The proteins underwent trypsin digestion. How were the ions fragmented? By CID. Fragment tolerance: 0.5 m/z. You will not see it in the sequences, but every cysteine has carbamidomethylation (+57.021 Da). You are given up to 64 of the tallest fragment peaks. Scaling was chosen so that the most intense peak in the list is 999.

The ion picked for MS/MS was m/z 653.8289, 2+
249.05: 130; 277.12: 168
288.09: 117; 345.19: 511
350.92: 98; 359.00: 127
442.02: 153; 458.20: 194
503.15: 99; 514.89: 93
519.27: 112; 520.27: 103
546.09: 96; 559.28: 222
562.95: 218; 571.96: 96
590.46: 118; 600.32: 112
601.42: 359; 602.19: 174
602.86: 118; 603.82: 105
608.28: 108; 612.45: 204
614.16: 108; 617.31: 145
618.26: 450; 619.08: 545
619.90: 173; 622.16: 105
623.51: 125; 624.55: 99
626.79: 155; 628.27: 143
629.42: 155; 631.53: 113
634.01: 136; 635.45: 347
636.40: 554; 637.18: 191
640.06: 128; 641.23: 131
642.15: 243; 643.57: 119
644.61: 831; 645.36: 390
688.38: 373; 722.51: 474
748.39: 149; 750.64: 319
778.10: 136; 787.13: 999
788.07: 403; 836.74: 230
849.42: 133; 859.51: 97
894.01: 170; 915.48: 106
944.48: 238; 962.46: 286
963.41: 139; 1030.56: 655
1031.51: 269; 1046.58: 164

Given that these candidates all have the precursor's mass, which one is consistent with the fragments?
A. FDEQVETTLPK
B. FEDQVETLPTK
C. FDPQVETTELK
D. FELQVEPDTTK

Answer: B (FEDQVETLPTK).

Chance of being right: 0.99
What each peak is:
  249.05 a2
  277.12 b2
  345.19 y3
  458.20 y4
  503.15 b4-NH3
  559.28 y5
  619.08 b5
  619.90 b5 13C
  644.61 precursor-H2O++
  688.38 y6
  748.39 b6
  787.13 y7
  788.07 y7 13C
  849.42 b7
  915.48 y8
  944.48 b8-H2O
  962.46 b8
  963.41 b8 13C
  1030.56 y9
  1031.51 y9 13C